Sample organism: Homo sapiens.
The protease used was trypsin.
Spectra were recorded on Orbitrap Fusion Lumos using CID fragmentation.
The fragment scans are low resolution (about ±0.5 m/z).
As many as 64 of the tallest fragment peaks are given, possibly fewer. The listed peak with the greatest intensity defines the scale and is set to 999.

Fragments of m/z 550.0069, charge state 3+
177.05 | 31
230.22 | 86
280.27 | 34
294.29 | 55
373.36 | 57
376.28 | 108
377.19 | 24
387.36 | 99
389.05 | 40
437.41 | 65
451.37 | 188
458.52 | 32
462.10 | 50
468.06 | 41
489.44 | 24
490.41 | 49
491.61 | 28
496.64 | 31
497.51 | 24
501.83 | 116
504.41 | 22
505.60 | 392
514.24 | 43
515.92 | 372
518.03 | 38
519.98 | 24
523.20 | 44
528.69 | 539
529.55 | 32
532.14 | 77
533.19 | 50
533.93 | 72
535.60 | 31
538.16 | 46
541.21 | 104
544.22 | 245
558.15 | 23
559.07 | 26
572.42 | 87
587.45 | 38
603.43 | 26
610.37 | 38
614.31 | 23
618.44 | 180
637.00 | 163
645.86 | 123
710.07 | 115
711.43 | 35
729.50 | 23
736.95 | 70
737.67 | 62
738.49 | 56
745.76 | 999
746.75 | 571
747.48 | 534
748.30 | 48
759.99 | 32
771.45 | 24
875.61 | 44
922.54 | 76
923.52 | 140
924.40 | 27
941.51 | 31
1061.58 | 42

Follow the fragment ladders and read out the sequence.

The precursor, m/z 550.0069 with charge state 3+, has neutral mass 1646.999 Da.

y ladder, read from the C-terminal end, beginning with water plus a proton (19.018):
y1 376.28: +357.26 = K(+229.16)
y2 505.60: +129.32 = E
y3 618.44: +112.84 = L/I
y4 747.48: +129.04 = E
y5 875.61: +128.13 = Q
y6 1061.58: +185.97 = W
The last y ion falls 586.43 short of MH+, which corresponds to K(+229.16) with the terminal +229.16

The peptide (+229.16)-K(+229.16)WQELEK(+229.16) is the match, with a theoretical mass of 1646.996 Da. The mass differences alone cannot distinguish L from I.

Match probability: 99%
Ion assignments:
m/z 376.28: y1
m/z 377.19: y1 M+1
m/z 387.36: b2(2+)
m/z 451.37: b3(2+)
m/z 505.60: y2
m/z 515.92: b4(2+)
m/z 544.22: precursor-H2O(3+)
m/z 572.42: b5(2+)
m/z 587.45: b1
m/z 618.44: y3
m/z 637.00: b6(2+)
m/z 745.76: a2
m/z 747.48: y4
m/z 748.30: y4 M+1
m/z 875.61: y5
m/z 1061.58: y6